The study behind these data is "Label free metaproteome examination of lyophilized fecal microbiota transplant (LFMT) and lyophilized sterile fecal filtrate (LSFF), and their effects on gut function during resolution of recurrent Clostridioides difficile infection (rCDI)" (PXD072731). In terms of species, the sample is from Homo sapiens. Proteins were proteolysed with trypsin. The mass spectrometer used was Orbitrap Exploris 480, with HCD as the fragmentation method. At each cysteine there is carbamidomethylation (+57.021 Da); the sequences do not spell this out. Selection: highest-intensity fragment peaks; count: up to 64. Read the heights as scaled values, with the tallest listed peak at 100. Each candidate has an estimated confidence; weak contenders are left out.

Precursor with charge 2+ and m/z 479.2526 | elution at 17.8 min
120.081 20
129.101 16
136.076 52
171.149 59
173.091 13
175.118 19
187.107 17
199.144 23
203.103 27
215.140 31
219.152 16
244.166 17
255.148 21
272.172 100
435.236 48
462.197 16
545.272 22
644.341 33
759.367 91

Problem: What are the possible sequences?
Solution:
  VVDVGSEPR (99%)

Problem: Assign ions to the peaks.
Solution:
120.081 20 ?
129.101 16 ?
136.076 52 ?
171.149 59 a2
173.091 13 ?
175.118 19 y1
187.107 17 ?
199.144 23 b2
203.103 27 ?
215.140 31 ?
219.152 16 ?
244.166 17 ?
255.148 21 y2-NH3
272.172 100 y2
435.236 48 ?
462.197 16 ?
545.272 22 y5
644.341 33 y6
759.367 91 y7